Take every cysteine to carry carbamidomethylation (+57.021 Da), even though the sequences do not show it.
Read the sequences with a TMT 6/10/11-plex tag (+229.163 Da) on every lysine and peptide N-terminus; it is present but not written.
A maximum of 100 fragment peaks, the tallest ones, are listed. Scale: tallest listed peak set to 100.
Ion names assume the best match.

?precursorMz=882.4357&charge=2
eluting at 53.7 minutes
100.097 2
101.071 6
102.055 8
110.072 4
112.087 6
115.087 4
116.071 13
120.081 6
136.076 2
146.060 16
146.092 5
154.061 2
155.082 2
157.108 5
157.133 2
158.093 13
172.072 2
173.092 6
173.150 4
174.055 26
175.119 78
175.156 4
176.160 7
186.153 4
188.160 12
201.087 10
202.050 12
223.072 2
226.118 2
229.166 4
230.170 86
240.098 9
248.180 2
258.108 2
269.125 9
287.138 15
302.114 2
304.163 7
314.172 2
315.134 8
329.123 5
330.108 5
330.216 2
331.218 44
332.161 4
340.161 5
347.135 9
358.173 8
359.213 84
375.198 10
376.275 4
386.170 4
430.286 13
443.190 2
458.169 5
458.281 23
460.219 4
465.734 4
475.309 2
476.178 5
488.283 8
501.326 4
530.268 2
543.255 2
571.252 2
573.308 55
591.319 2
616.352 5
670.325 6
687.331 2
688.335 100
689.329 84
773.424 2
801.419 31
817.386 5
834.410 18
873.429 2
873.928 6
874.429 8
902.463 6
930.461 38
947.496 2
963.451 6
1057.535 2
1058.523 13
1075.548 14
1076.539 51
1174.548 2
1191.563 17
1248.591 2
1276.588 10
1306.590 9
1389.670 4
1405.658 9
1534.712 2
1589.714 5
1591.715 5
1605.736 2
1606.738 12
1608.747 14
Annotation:
101.07 immonium Q
102.06 immonium E
112.09 immonium R-NH3
157.11 y1-H2O
158.09 y1-NH3
173.09 internal AE-CO
175.12 y1
201.09 internal AE
230.17 intact tag
240.10 internal EQ-H2O
258.11 internal EQ
287.14 y2-NH3
304.16 y2
314.17 internal IAE
331.22 a1
332.16 internal W(diox)I
347.14 internal QW(diox)
358.17 y3-NH3
359.21 b1
375.20 y3
430.29 a2
458.17 internal EQW(diox)-H2O
458.28 b2
460.22 internal QW(diox)I
476.18 internal EQW(diox)
488.28 y4
573.31 b3
670.33 b4-H2O
688.34 b4
689.33 y5-NH3
773.42 a5
801.42 b5
817.39 y6-NH3
834.41 y6
873.43 p-H2O^2
873.93 p-NH3^2
874.43 p-NH3^2 13C
902.46 a6
930.46 b6
963.45 y7
1058.52 b7
1076.54 y8
1191.56 y9
1248.59 a8
1276.59 b8
1306.59 y10
1389.67 b9
1405.66 y11
Peptide call: EVDDLEQW(diox)IAER 90%
Modifications: dioxidation on W8; Calculated monoisotopic mass: 1762.8576 Da; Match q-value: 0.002; From protein: Spectrin beta chain, non-erythrocytic 1 (Sptbn1, Q62261); Protein's organism: Mus musculus; Measured neutral mass: 1762.857 Da

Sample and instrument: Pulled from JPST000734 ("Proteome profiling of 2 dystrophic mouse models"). Sample species: Mus musculus. Recorded for this sample: strain: C57BL/6 background; material: tibialis anterior muscle; health: mixed: healthy and Duchenne muscular dystrophy models; multiplexed genotypes: wild type, mdx, mdx52 (3 mice each); fraction: IEF fraction 06. Peptides were produced with trypsin as the protease. Measured on Q Exactive (HCD).